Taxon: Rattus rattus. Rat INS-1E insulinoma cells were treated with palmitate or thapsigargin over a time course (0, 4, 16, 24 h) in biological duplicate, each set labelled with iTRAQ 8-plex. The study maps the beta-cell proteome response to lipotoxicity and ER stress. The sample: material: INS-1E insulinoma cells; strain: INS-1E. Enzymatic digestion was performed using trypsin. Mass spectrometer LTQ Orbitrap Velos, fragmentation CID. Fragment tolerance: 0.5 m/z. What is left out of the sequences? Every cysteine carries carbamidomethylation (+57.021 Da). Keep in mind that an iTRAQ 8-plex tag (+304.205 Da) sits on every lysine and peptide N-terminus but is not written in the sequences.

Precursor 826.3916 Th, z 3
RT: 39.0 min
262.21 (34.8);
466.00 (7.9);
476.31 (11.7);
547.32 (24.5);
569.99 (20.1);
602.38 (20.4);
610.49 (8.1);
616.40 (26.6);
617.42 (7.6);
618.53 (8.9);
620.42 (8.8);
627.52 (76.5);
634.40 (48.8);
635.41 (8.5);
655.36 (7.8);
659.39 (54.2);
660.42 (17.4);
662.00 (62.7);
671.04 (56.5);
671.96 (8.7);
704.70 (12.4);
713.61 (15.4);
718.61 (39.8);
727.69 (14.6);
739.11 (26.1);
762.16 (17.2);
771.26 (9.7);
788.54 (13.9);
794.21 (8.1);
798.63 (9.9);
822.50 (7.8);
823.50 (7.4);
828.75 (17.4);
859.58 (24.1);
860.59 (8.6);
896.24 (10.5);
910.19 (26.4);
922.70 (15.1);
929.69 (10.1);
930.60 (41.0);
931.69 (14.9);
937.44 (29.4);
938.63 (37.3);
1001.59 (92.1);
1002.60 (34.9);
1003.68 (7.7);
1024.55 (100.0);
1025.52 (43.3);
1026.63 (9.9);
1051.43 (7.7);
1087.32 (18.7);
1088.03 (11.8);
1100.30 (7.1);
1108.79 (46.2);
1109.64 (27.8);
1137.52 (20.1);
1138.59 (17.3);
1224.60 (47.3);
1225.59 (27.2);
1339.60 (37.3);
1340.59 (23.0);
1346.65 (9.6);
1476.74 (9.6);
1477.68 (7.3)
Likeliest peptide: GNASPGAAAHDSISDYGPQDSR
Match probability: 99%
Calculated mass: 2476.1522 Da; Matched intensity: 80%; Order not fixed by the main ion series: G1-N2, P5-G6, P18-Q19, S21-R22
Marked peaks: y2 262.21; b8^2+ 466.00; b2 476.31; b3 547.32; b10^2+ 569.99; y5 602.38; b4-H2O 616.40; b11-H2O^2+ 618.53; b11^2+ 627.52; b4 634.40; b4 M+1 635.41; y6 659.39; y6 M+1 660.42; b12^2+ 671.04; b13-H2O^2+ 718.61; b13^2+ 727.69; y13^2+ 739.11; b14-H2O^2+ 762.16; b14^2+ 771.26; b6 788.54; y7 822.50; b15^2+ 828.75; b7 859.58; b7 M+1 860.59; b16^2+ 910.19; y18^2+ 922.70; b17-H2O^2+ 929.69; b8 930.60; b8 M+1 931.69; y8 937.44; b17^2+ 938.63; b9 or y20^2+ 1001.59; y9 1024.55; y9 M+1 1025.52; b19^2+ 1051.43; b20^2+ 1108.79; y10 1137.52; y11 1224.60; y11 M+1 1225.59; y12 1339.60; y12 M+1 1340.59; y13 1476.74; y13 M+1 1477.68